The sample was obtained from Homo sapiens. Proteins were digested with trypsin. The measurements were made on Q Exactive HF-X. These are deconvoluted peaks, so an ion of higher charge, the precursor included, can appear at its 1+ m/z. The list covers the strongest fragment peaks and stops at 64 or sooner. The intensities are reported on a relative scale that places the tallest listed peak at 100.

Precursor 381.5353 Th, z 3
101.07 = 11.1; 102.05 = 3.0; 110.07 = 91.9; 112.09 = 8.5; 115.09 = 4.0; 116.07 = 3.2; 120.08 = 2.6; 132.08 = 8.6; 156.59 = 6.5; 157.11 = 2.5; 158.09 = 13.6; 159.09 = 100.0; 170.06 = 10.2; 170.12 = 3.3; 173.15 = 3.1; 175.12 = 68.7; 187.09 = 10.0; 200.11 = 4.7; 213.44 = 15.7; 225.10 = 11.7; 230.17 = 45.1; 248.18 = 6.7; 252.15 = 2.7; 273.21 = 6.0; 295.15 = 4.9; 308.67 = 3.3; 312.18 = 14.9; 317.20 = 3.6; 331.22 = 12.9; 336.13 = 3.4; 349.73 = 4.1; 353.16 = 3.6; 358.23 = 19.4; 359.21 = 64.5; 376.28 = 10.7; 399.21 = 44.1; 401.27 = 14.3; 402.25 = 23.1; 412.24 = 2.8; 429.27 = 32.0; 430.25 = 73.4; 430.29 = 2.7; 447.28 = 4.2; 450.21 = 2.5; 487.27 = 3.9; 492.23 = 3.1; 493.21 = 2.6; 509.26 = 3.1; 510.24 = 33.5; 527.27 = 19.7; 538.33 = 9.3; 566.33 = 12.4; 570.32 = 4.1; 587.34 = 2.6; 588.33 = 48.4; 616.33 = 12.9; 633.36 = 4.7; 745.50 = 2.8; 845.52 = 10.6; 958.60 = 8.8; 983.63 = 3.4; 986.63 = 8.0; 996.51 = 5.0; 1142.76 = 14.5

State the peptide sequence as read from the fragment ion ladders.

For the precursor at m/z 381.5353 in charge state 3+, the neutral mass is 1141.584 Da.

For the y series, read from the C-terminus and start from water plus a proton (19.018):
y1 175.12: +156.10 = R
y2 312.18: +137.06 = H
y3 399.21: +87.03 = S
y4 527.27: +128.06 = Q
From the last y ion up to MH+: 615.32 = a gap that this step does not resolve

b series read N-terminus first; origin at a proton (1.007):
b1 359.21: +358.20 = E with the terminal +229.16
b2 430.25: +71.04 = A
b3 616.33: +186.08 = W

matched_peptide = (tmt)-EAWQSHR; calculated_mass = 1141.583 Da.

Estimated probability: 99%
Matched peaks:
| m/z | ion |
|---|---|
| 101.07 | imm. Q |
| 102.05 | imm. E |
| 110.07 | imm. H |
| 112.09 | imm. R-NH3 |
| 156.59 | y2 2+ |
| 157.11 | y1-H2O |
| 158.09 | y1-NH3 |
| 159.09 | imm. W |
| 175.12 | y1 |
| 200.11 | y3 2+ |
| 225.10 | int SH |
| 230.17 | cleaved tag |
| 295.15 | y2-NH3 |
| 312.18 | y2 |
| 331.22 | a1 |
| 353.16 | int QSH |
| 359.21 | b1 |
| 399.21 | y3 |
| 402.25 | a2 |
| 412.24 | b2-H2O |
| 430.25 | b2 |
| 509.26 | y4-H2O |
| 510.24 | y4-NH3 |
| 527.27 | y4 |
| 588.33 | a3 |
| 616.33 | b3 |